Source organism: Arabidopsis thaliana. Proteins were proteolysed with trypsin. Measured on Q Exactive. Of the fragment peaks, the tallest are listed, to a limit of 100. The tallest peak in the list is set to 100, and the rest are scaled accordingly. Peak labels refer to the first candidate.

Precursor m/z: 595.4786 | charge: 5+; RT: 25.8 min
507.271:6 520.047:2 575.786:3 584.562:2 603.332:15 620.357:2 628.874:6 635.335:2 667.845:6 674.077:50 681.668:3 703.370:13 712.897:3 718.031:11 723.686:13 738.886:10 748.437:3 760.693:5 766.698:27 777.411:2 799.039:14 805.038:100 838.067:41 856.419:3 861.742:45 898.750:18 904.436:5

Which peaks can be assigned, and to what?
507.271 = y4 | 620.357 = y5 +L | 748.437 = y6 +K | 603.332 = y9++ +WRD | 667.845 = y10++ +E | 703.370 = y11++ +A | 738.886 = y12++ +A | 723.686 = y17+++ | 766.698 = y18+++ +E | 805.038 = y19+++ +D | 838.067 = y20+++ +V | 861.742 = y21+++ +A | 904.436 = y22+++ +Q

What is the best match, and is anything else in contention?
MMQAVDEERYDEAAEWRDKLGQFR - firm, 99%

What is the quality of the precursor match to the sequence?
Error in ppm: +0.7 (calculated m/z 595.4782).

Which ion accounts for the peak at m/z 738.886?
Ion: y12++. m/z: 738.886. Corresponds to the last 12 residues (AAEWRDKLGQFR), charge 2+.